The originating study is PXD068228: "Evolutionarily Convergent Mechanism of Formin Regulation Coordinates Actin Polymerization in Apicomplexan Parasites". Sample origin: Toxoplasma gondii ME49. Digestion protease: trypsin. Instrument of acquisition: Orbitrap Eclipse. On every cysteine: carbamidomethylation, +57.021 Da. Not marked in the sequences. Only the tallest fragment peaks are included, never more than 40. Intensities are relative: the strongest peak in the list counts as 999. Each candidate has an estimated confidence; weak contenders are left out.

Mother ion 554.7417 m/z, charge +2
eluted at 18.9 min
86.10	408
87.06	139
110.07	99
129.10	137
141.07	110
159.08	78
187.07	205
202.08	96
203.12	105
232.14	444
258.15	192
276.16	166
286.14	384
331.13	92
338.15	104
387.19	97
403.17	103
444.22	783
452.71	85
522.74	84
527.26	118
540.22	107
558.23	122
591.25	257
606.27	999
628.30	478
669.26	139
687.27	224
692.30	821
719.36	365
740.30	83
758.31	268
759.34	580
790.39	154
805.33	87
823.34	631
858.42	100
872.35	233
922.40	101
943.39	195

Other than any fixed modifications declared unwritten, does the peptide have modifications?
Yes, specifically oxidation on M6.

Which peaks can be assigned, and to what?
y2 = 232.14; y4 = 444.22; y5 = 591.25; y6 = 692.30; y7 = 823.34; y8 = 922.40; b2 = 187.07; b3 = 286.14; y5-64 = 527.26; y6-64 = 628.30; y6-17^2 = 338.15; y7-64 = 759.34; y7-18 = 805.33; y7-18^2 = 403.17; y8-64 = 858.42; y8-18^2 = 452.71; a2 = 159.08; a3 = 258.15; precursor-64^2 = 522.74

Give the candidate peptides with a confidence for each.
ADVMTM(+15.99)PDGR
Match probability: 99%

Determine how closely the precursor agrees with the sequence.
Calculated m/z 554.7417 implies an error of 0.0 ppm.

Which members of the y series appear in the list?
y2, y4, y5, y6, y7 and y8.